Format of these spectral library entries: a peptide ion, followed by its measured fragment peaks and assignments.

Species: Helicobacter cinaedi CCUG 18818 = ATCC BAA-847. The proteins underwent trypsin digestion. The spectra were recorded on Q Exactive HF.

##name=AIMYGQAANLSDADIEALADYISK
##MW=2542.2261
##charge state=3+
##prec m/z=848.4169
mz	Height	annotation
104.05	13	Imm-M
129.10	17	y1-H2O
136.08	31	Imm-Y
147.11	18	y1
157.13	58	a2
185.13	61	b2
186.09	12	int. GQ
187.07	12	int. DA
201.12	27	int. LS
203.07	13	int. SD
215.14	10	int. IE-CO
216.13	13	y2-H2O
229.12	11	int. DI
234.14	78	y2
243.13	18	int. IE
257.12	18	int. GQA
267.12	14	int. MY-CO
271.15	21
274.10	10	int. SDA
279.10	10	int. DY
295.11	10	int. MY
300.15	21	int. ADI
302.10	17	int. DAD
314.17	15	int. IEA
316.17	38	b3
347.23	33	y3
349.15	14	int. YGQ
350.13	29	int. ADY
371.19	11	int. ALAD
389.13	28	int. SDAD
420.19	9	int. YGQA
429.20	11	int. ADIE
435.22	16
463.22	22	int. LADY
479.24	10	b4
482.22	16
500.23	10
502.21	17
510.29	50	y4
534.26	16
551.23	12
616.25	10
622.26	10
625.32	56	y5
663.30	15
664.31	25	b6
696.36	100	y6
718.34	14
735.35	28	b7
758.33	11
806.39	23	b8
809.44	66	y7
880.48	82	y8
903.40	13	b9-NH3
920.43	25	b9
991.51	15	y9-H2O
1009.52	81	y9
1016.49	10	b10-NH3
1033.51	32	b10
1122.61	18	y10
1189.62	35
1237.63	17	y11
1421.64	21	b14
1423.68	11
Probability: 99%

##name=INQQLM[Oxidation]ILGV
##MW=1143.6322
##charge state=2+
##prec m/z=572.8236
mz	Height	annotation
118.09	21	y1
120.08	14
129.10	100
136.08	7
157.10	6	y2-H2O
159.11	9
171.11	10
175.11	43	y2
183.15	28
185.17	8
187.11	7
197.13	7
199.18	20
201.12	10
211.14	8
215.10	9
215.14	10
226.12	23
227.17	17
228.13	10	b2
231.06	9
233.13	13
244.13	23
257.12	9
261.13	23
261.15	7
288.19	11	y3
303.99	15
304.04	15
323.14	8
330.13	8
346.09	9
353.18	8
356.19	9	b3
371.17	12	int. NQQ
372.16	12
372.69	21
374.21	18	int. LM[Oxidation]I
438.16	8
450.20	7
456.17	9
467.23	9	b4-NH3
484.25	31	b4
500.22	11
545.25	8
552.32	6
555.24	17
556.22	6
580.31	11	b5-NH3
597.33	40	b5
614.25	8
631.28	17
680.37	10	b6-CH4SO
710.32	9
726.37	7	b6-H2O
727.35	29	b6-NH3
744.37	47	b6
793.45	8	b7-CH4SO
820.43	11
840.43	14	b7-NH3
844.48	14
857.45	11	b7
888.47	7
933.52	9
Probability: 99%

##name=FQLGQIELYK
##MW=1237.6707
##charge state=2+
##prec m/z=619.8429
mz	Height	annotation
101.07	3	Imm-Q
103.05	3
104.05	2
120.08	100	Imm-F
120.09	2
129.10	7	y1-H2O
130.09	5	y1-NH3
133.09	2
136.08	6	Imm-Y
147.11	9	y1
165.10	47
183.15	6
186.09	10	int. GQ
197.13	4
199.18	2
211.14	4
214.15	3	int. QL-CO
225.12	2	int. IE-H2O
242.08	7
242.15	2	int. QL
243.13	7	int. IE
248.14	2	a2
249.16	2
254.15	3
259.11	17	b2-NH3
276.13	42	b2
292.16	2	y2-H2O
299.17	15	int. QLG
303.99	3
304.04	6
310.18	10	y2
342.18	3
356.22	5	int. IEL
389.22	2	b3
410.20	6
411.19	2
412.26	3	int. LGQI
423.26	12	y3
428.21	10	int. GQIE
495.29	2
496.28	3
523.29	4
524.27	3
534.29	2	y4-H2O
537.30	5	y9-H2O(2+)
541.30	9
552.30	11	y4
609.36	3
637.36	2
652.34	2
654.38	3
659.34	2
665.39	9	y5
704.36	4
781.38	2
782.38	4
793.45	2	y6
817.44	3
850.47	28	y7
895.46	4
896.47	6
963.55	36	y8
1009.54	2
1074.59	7	y9-NH3
Probability: 99%

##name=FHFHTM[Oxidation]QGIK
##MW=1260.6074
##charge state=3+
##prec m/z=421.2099
mz	Height	annotation
101.07	6	Imm-Q
105.07	7
110.07	46	Imm-H
120.08	100	Imm-F
129.10	83	y1-H2O
130.09	45	y1-NH3
136.08	22
147.11	40	y1
166.06	19
197.60	7
212.12	19
213.79	7
216.10	6
216.13	18
245.10	8
257.14	39	a2
260.20	6	y2
262.13	5
268.11	28
271.14	13
275.21	6
285.13	92	b2
304.01	8
317.22	9	y3
335.66	6	b5(2+)
344.85	10
350.85	7
362.24	23
366.18	8
372.19	12	y9(3+)
373.16	7
374.71	7
383.71	7	y7-CH4SO(2+)
393.87	5
394.20	7
396.18	6
404.18	9
415.71	6	y7(2+)
417.69	8
428.18	11
428.25	9	y4-NH3
432.20	10	b3
443.26	6
445.28	7	y4
448.24	8
457.25	8
461.31	19
469.72	6
473.21	6	b7(2+)
480.24	5	y8-H2O(2+)
501.72	7	b8(2+)
516.77	5
525.78	11
528.31	12	y5-CH4SO
569.26	6	b4
574.39	5
592.31	8	y5
629.36	18	y6-CH4SO
665.26	6
693.36	12	y6
703.43	6
718.30	5
766.42	10	y7-CH4SO
830.42	7	y7
Probability: 99%

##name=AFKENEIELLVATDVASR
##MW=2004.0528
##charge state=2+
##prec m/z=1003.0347
mz	Height	annotation
120.08	12	Imm-F
129.10	100
175.12	12	y1
191.12	13	a2
219.11	7	b2
235.11	16
240.13	11	int. KE-H2O
244.09	6	int. EN
258.14	8	int. KE
263.10	15
276.17	12	int. FK
304.00	6
320.12	22
333.19	12	y3
347.21	8	b3
372.18	7	int. KEN
373.13	9	int. ENE
432.26	54	y4
458.24	22	b4-H2O
476.25	35	b4
484.21	6
486.23	5
501.23	6	int. KENE
537.27	6
547.28	12	y5
590.30	9	b5
597.29	10
614.32	9
648.33	21	y6
701.33	7	b6-H2O
702.31	10	b6-NH3
711.33	7
719.36	82	y7
743.36	6
794.37	10
800.42	6
804.42	6	a7
815.38	8
818.44	69	y8
832.42	14	b7
856.44	7
858.40	6
885.46	7	y16-NH3(2+)
893.98	18	y16(2+)
931.52	68	y9
961.45	8	b8
969.51	6
986.49	6
987.47	8
994.52	12	prec-NH3(2+)
1044.60	59	y10
1074.55	10	b9
1155.65	8
1156.63	5
1173.65	95	y11
1187.63	6	b10
1286.73	63	y12
1397.75	6	y13-H2O
1415.77	23	y13
1529.82	37	y14
1531.79	12
1640.82	6
1641.84	7	y15-NH3
1658.86	34	y15
Probability: 99%

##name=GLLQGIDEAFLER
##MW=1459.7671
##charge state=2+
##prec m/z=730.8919
mz	Height	annotation
101.07	4	Imm-Q
116.61	2
120.08	9	Imm-F
129.10	3
131.12	10
143.12	22	a2
158.09	2	y1-NH3
168.08	2
171.11	18	b2
175.12	18	y1
186.09	4	int. QG
225.12	3
228.13	2
233.16	6	int. FL-CO
239.18	6
242.15	20	int. LQ
245.08	4	int. DE
254.15	3
261.16	3	int. FL
266.19	2	b3-H2O
282.14	4
284.20	11	b3
287.14	2	y2-NH3
299.17	10	int. LQG
301.22	4
304.03	3
304.16	6	y2
311.17	3
313.22	2
316.11	3	int. DEA
339.17	5
341.22	2
356.19	2
367.24	2
396.19	2
397.17	4
400.22	3	y3-NH3
412.26	2	b4
417.25	7	y3
424.26	3
452.25	4	b5-NH3
463.18	2	int. DEAF
469.28	3	b5
526.22	2
547.29	2	y4-NH3
564.31	12	y4
580.29	16	y10-H2O(2+)
597.25	3
628.32	3
635.35	26	y5
746.38	4	y6-H2O
764.39	33	y6
862.40	2	y7-NH3
879.42	52	y7
881.47	2
992.50	20	y8
994.56	4
1049.53	100	y9
1141.62	2
1159.58	8	y10-H2O
1160.56	28	y10-NH3
1177.58	18	y10
1255.64	2
1290.66	6	y11
Probability: 99%